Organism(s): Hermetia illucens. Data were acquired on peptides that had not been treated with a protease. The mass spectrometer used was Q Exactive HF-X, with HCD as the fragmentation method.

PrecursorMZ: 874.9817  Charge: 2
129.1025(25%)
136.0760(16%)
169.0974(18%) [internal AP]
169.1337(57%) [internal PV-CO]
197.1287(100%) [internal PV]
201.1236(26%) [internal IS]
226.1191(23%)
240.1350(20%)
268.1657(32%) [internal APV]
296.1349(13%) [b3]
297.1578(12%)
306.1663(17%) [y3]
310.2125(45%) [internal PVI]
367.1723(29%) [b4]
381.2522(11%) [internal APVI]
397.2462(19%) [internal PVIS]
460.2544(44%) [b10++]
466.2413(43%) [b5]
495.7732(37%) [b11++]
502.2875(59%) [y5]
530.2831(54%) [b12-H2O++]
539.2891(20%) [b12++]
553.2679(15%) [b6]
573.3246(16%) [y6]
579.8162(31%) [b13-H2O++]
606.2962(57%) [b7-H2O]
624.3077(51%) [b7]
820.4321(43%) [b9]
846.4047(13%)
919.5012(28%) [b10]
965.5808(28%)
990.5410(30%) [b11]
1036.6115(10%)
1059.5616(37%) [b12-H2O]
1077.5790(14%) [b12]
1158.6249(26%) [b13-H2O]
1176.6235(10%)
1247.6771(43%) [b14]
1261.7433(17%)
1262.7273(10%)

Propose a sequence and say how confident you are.
- SAHAVSAPVVASVAPVISS, confident

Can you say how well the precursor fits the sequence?
+1.1 ppm, based on a calculated m/z of 874.9807.

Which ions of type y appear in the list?
y3, y5 and y6.

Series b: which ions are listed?
b3, b4, b5, b6, b7, b9, b10, b11, b12 and b14.

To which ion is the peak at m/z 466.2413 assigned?
The peak at m/z 466.2413 is b5: the first 5 residues (SAHAV), charge 1+.